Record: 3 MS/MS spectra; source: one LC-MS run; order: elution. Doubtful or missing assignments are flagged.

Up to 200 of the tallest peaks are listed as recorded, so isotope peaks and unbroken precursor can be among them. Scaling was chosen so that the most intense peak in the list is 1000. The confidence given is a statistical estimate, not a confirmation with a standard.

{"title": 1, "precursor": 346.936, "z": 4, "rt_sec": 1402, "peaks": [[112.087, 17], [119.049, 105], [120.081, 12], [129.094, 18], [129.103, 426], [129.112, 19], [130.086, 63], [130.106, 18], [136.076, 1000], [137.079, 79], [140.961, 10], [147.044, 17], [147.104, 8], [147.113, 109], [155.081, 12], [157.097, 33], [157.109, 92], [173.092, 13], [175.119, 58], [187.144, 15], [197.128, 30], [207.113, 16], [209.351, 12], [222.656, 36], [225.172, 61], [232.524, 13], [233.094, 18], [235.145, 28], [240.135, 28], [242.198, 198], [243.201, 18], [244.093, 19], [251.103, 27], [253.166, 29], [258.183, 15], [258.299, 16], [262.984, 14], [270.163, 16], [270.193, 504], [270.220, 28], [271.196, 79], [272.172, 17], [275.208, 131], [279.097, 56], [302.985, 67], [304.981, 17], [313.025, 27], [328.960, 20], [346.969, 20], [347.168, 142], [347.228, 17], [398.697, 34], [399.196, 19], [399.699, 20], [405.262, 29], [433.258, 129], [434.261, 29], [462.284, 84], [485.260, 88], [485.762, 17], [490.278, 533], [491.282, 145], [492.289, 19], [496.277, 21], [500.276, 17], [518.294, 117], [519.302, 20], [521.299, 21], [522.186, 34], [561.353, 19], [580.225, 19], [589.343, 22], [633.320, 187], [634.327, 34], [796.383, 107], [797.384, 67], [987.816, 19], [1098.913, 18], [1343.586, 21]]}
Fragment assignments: 147.113 y1; 275.208 y2; 518.294 y4; 633.320 y5; 796.383 y6; 398.697 y6++; 270.193 b2; 433.258 b3; 490.278 b4; 589.343 b5; 129.103 y1-H2O; 130.086 y1-NH3; 258.183 y2-NH3; 253.166 b2-NH3; 129.112 a1; 242.198 a2; 405.262 a3; 462.284 a4; 561.353 a5; 157.097 int GV; 244.093 int NE; 251.103 int YD-CO; 279.097 int YD; 522.186 int YDNE; 112.087 R-NH3 immonium; 136.076 Y immonium; 130.106 y1-H2O isotope; 137.079 Y immonium isotope; 243.201 a2 isotope; 271.196 b2 isotope; 399.196 y6++ isotope; 434.261 b3 isotope; 491.282 b4 isotope; 492.289 b4 2nd isotope; 519.302 y4 isotope; 634.327 y5 isotope; 797.384 y6 isotope
Proposed sequence: RLYGVYDNEKK [confident, 99%]
Calculated monoisotopic mass: 1383.7147 Da
Backbone bonds with an ion: 8 of 10
Protein: Inactive phospholipase D5 (PLD5, Q8N7P1)

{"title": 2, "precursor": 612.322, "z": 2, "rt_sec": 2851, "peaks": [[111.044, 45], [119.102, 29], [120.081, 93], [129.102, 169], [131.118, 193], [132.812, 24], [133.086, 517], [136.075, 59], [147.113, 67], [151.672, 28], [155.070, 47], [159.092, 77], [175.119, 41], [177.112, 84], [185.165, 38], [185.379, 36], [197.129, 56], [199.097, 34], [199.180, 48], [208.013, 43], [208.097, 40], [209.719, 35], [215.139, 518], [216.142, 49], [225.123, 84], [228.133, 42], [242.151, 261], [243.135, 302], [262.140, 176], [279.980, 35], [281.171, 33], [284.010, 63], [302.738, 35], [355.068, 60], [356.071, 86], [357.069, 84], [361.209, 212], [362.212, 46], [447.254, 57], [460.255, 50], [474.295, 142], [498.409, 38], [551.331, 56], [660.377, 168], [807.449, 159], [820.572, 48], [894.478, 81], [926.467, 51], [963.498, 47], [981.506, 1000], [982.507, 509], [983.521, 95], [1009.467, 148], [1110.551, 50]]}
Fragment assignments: 147.113 y1; 262.140 y2; 361.209 y3; 474.295 y4; 660.377 y5; 807.449 y6; 894.478 y7; 981.506 y8; 1110.551 y9; 243.135 b2; 129.102 y1-H2O; 963.498 y8-H2O; 225.123 b2-H2O; 215.139 a2; 120.081 F immonium; 159.092 W immonium; 216.142 a2 isotope; 362.212 y3 isotope; 982.507 y8 isotope
Proposed sequence: LQ[+0.9840]SSFWIVDK [likely, 75%]; alternatively LQSSFWIVDK as its M+1 isotope [unlikely, 15%]
The extra dalton could be deamidation or an isotope peak.
Protein: Inactive phospholipase D5 (PLD5, Q8N7P1)

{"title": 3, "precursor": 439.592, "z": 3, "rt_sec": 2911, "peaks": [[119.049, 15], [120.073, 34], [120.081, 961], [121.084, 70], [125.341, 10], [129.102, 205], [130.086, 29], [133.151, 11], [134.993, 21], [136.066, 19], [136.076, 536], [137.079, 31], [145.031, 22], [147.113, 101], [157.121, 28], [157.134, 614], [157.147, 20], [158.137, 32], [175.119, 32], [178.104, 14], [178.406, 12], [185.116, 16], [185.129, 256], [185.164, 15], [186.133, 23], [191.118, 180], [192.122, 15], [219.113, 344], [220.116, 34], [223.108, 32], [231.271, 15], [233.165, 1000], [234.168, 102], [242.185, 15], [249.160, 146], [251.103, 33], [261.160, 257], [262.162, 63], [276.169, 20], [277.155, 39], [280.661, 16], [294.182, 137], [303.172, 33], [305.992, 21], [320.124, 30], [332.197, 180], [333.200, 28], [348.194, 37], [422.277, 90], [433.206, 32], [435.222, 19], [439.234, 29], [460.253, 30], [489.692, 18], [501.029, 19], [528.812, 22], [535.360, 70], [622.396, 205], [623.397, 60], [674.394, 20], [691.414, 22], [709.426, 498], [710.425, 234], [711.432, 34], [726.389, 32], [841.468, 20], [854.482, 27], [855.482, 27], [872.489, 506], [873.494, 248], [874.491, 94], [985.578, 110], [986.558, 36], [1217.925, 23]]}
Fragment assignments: 147.113 y1; 294.182 y2; 422.277 y3; 535.360 y4; 622.396 y5; 709.426 y6; 872.489 y7; 985.578 y8; 528.812 y9++; 261.160 b2; 332.197 b3; 129.102 y1-H2O; 130.086 y1-NH3; 276.169 y2-H2O; 277.155 y2-NH3; 691.414 y6-H2O; 854.482 y7-H2O; 233.165 a2; 157.134 int AL-CO; 185.129 int AL; 191.118 int FA-CO; 219.113 int FA; 223.108 int YS-CO; 242.185 int LK; 251.103 int YS; 348.194 int ALY; 435.222 int ALYS; 120.081 F immonium; 136.076 Y immonium; 121.084 F immonium isotope; 137.079 Y immonium isotope; 158.137 int AL-CO isotope; 186.133 int AL isotope; 192.122 int FA-CO isotope; 220.116 int FA isotope; 234.168 a2 isotope; 262.162 b2 isotope; 333.200 b3 isotope; 623.397 y5 isotope; 710.425 y6 isotope; 711.432 y6 2nd isotope; 855.482 y7-H2O isotope; 873.494 y7 isotope; 874.491 y7 2nd isotope
Proposed sequence: IFALYSSLKFK [confident, 99%]
Calculated monoisotopic mass: 1315.7540 Da
Backbone bonds with an ion: 9 of 10
Protein: Inactive phospholipase D5 (PLD5, Q8N7P1)

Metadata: The sample comes from Homo sapiens. Peptides were produced with trypsin as the protease. The technique used to fragment the peptides was HCD.